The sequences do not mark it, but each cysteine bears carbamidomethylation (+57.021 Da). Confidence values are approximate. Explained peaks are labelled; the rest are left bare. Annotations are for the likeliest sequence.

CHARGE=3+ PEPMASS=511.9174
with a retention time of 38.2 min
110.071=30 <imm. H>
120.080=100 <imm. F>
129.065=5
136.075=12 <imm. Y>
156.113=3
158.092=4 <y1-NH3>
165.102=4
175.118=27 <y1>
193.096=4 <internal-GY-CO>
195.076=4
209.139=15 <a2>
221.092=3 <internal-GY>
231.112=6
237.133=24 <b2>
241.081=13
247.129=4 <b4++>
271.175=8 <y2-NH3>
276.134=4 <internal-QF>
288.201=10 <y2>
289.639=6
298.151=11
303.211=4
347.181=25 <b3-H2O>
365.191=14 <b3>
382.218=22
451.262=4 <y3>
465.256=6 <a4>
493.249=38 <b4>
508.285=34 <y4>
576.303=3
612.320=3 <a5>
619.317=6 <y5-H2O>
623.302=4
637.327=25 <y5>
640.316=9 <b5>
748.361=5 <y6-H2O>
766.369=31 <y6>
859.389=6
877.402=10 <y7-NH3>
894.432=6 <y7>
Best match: HVQQFQEEGYLR (very strong)
Formula: C68H100N20O21; Theoretical neutral mass: 1532.7372 Da; Precursor mass error: -4.4 ppm; Bonds covered: 10 of 11; Organism: Nitrospira moscoviensis; Order not shown by the fragments: H1-V2

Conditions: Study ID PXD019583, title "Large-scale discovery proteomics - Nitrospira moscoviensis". This sample is of Nitrospira moscoviensis origin. Conditions of this sample: run type: fraction series; strain: M-1; genome: NZ_CP011801.1; material: cells; medium: NOB mineral salts medium with nitrite; setting: membrane bioreactor, steady state; extract: soluble protein fraction, high pH reversed-phase fractionated; fraction: high pH fraction 8. Digestion: trypsin. Mass spectrometer used: Q Exactive.